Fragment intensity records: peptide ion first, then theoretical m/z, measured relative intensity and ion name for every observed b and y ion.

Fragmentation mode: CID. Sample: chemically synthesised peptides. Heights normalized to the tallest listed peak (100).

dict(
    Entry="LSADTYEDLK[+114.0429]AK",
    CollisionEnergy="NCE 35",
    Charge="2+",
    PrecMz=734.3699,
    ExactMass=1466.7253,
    MZ=np.array([218.150,272.160,387.187,409.224,460.288,488.235,490.756,541.280,573.372,598.793,625.799,634.312,651.298,661.317,677.828,688.399,780.341,817.441,895.368,980.505,1008.452,1081.552,1196.579,1250.590,1267.616,1321.627,1354.649]),
    abundance=np.array([8,2,22,1,39,12,4,12,34,17,9,74,13,3,73,68,10,100,20,84,20,46,28,32,13,19,5]),
    ion=["y2","b3","b4","y6^2+","y3","b5","y7^2+","y8^2+","y4","y9^2+","b10^2+","y10^2+","b6","b11^2+","y11^2+","y5","b7","y6","b8","y7","b9","y8","y9","b10","y10","b11","y11"]
)

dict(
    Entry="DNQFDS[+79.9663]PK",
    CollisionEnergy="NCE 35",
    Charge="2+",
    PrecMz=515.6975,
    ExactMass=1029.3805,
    MZ=np.array([230.077,244.166,358.136,401.163,411.164,458.184,505.204,526.191,620.231,673.259,787.229,801.318,884.282]),
    abundance=np.array([20,16,20,26,39,100,16,32,13,64,30,18,3]),
    ion=["b2","y2","b3","y6^2+","y3","y7^2+","b4","y4","b5","y5","b6","y6","b7"]
)

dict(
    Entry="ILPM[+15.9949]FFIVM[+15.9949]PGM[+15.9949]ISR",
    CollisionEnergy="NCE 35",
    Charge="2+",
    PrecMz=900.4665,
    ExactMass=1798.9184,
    MZ=np.array([676.345,765.400,787.382,823.380,843.924,878.484,922.448,977.553,1035.533,1124.588,1182.601,1329.669]),
    abundance=np.array([17,4,100,13,2,5,7,8,4,11,3,2]),
    ion=["y6","b6","y13^2+","y7","y14^2+","b7","y8","b8","y9","b9","y10","y11"]
)

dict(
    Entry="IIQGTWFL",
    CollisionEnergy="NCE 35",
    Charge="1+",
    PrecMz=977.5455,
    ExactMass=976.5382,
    MZ=np.array([355.234,412.255,465.250,513.303,566.297,623.319,699.382,751.377,846.451,864.461]),
    abundance=np.array([6,6,4,12,4,9,92,68,100,5]),
    ion=["b3","b4","y3","b5","y4","y5","b6","y6","b7","y7"]
)

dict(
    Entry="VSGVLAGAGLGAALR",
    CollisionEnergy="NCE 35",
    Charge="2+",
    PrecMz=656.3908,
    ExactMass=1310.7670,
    MZ=np.array([244.129,288.203,329.206,343.198,359.240,428.754,430.277,456.282,485.296,487.299,527.319,534.830,563.341,584.340,600.383,606.857,712.399,728.441,785.463,825.483,856.500,882.504,953.541,969.584,1024.579,1125.674,1137.663]),
    abundance=np.array([5,9,2,7,14,18,22,13,4,61,33,2,5,11,17,3,9,21,100,40,56,15,12,42,11,2,10]),
    ion=["b3","y2","y7^2+","b4","y3","y10^2+","y4","b5","y11^2+","y5","b6","y12^2+","y13^2+","b7","y6","y14^2+","b9","y8","y9","b10","y10","b11","b12","y11","b13","y13","b14"]
)

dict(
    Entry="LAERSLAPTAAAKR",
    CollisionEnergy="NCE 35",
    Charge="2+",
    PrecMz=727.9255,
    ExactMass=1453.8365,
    MZ=np.array([303.214,314.171,357.716,371.216,374.251,393.235,419.743,445.288,470.272,505.785,516.325,541.304,557.304,571.344,576.822,617.373,635.865,640.870,670.388,671.383,714.426,741.425,785.463,898.547,939.526,985.579,1010.563,1081.600,1152.637,1280.732]),
    abundance=np.array([2,3,1,1,3,1,2,2,17,3,4,4,7,79,3,2,15,3,12,9,38,16,26,18,1,46,7,16,24,100]),
    ion=["y2","b3","y7^2+","b7^2+","y3","y8^2+","b8^2+","y4","b4","b10^2+","y5","b11^2+","b5","y11^2+","b12^2+","y6","y12^2+","b13^2+","b6","y13^2+","y7","b7","y8","y9","b9","y10","b10","b11","b12","b13"]
)